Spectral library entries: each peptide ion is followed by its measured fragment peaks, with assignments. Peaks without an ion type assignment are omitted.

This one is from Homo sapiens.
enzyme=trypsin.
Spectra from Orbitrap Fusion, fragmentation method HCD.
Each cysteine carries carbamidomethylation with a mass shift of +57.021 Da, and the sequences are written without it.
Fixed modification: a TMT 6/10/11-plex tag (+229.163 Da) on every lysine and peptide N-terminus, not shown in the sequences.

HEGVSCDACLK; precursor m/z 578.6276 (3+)
133.043	44	imm C(cam)
230.170	75	cleaved tag
248.070	10	int. SC
248.638	7	b2++
276.062	8	int. CD
277.149	28	b3++
326.683	12	b4++
361.193	14	b5-H2O++
363.097	9	int. SCD
367.229	21	b1
370.197	9	b5++
376.275	100	y1
489.359	56	y2
496.270	17	b2
507.728	27	b7++
553.291	45	b3
624.360	25	a4
649.389	35	y3
652.361	32	b4
720.427	18	y4
721.386	10	b5-H2O
739.389	11	b5
835.450	9	y5
1014.451	12	b7
Assignment confidence: 99%

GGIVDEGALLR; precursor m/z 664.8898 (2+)
158.092	13	y1-NH3
175.119	100	y1
230.170	51	cleaved tag
245.076	9	int. DE
271.177	26	y2-NH3
287.192	12	b1
288.200	7	y2
302.096	10	int. DEG
344.210	17	b2
384.261	10	y3-NH3
429.301	30	a3
457.297	34	b3
529.344	48	y5
556.365	21	b4
641.369	7	y6-NH3
658.386	83	y6
671.393	63	b5
773.409	12	y7
800.432	17	b6
857.452	50	b7
872.481	14	y8
928.494	67	b8
1041.575	29	b9
Assignment confidence: 99%

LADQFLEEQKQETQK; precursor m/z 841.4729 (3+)
120.081	5	imm F
230.170	100	cleaved tag
315.259	17	a1
343.253	23	b1
376.275	22	y1
414.289	14	b2
504.333	7	y2
529.316	46	b3
605.379	16	y3
657.376	19	b4
674.403	9	y7++
734.426	13	y4
738.926	7	y8++
776.445	6	a5
803.445	6	y9++
804.442	15	b5
830.963	6	b10++
835.482	6	parent-H2O+++
835.805	11	parent-NH3+++
862.482	15	y5
917.528	11	b6
959.513	7	b12++
989.040	8	y12-NH3++
997.547	8	y12++
1046.563	14	b7
1090.589	8	y14++
1175.623	16	b8
1303.682	5	b9
Assignment confidence: 99%